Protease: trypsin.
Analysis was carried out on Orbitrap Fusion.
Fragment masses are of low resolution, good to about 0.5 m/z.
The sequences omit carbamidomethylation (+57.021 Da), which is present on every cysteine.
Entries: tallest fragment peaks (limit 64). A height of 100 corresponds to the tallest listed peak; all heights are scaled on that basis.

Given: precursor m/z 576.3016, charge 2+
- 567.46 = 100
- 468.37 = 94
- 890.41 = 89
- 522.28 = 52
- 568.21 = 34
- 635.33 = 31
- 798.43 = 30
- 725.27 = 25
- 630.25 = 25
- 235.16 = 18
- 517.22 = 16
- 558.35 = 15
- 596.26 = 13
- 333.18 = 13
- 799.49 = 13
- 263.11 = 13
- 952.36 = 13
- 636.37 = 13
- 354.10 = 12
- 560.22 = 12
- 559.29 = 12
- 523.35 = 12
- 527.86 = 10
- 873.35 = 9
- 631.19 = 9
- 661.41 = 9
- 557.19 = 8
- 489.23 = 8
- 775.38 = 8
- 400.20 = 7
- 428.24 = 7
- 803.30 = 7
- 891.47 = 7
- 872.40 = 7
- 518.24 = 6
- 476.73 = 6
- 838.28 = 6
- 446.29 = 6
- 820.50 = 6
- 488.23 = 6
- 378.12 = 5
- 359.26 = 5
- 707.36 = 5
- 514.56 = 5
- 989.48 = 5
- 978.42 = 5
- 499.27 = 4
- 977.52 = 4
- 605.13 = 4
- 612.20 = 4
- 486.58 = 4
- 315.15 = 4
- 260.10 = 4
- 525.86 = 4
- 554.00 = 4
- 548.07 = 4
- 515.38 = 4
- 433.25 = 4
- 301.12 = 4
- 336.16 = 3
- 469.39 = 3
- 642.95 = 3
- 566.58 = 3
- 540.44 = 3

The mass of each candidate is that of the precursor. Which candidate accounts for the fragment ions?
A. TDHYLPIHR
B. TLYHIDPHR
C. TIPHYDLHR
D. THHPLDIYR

(A)
Matched b and y ions by option: 12 for A, 8 for B, 6 for C and 4 for D.

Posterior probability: 99%
Ions assigned: 336.16 is b3-H2O | 354.10 is b3 | 468.37 is y7++ | 517.22 is b4 | 518.24 is b4 13C | 522.28 is y4 | 523.35 is y4 13C | 525.86 is y8++ | 567.46 is precursor-H2O++ | 612.20 is b5-H2O | 630.25 is b5 | 631.19 is b5 13C | 635.33 is y5 | 636.37 is y5 13C | 798.43 is y6 | 799.49 is y6 13C | 977.52 is b8